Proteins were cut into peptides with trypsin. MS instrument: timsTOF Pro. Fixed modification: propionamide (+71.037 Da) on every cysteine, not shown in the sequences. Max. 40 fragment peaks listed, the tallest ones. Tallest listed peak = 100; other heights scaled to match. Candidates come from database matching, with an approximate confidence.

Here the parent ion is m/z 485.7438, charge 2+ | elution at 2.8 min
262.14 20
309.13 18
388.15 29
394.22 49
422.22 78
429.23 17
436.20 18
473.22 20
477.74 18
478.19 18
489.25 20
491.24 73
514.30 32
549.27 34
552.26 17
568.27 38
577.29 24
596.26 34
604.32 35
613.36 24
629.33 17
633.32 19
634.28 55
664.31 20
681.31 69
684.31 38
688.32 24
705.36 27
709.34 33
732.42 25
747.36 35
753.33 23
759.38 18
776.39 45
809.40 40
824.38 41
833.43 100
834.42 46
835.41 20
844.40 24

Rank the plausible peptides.
HGNLCLDK
Estimated confidence: 99%

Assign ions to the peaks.
262.14 [y2] | 309.13 [b3] | 422.22 [b4] | 549.27 [y4] | 568.27 [a5] | 596.26 [b5] | 709.34 [b6] | 759.38 [y6-NH3] | 776.39 [y6] | 824.38 [b7] | 833.43 [y7]

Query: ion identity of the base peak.
What appears at m/z 833.43 is y7, namely the last 7 residues (GNLCLDK), charge 1+.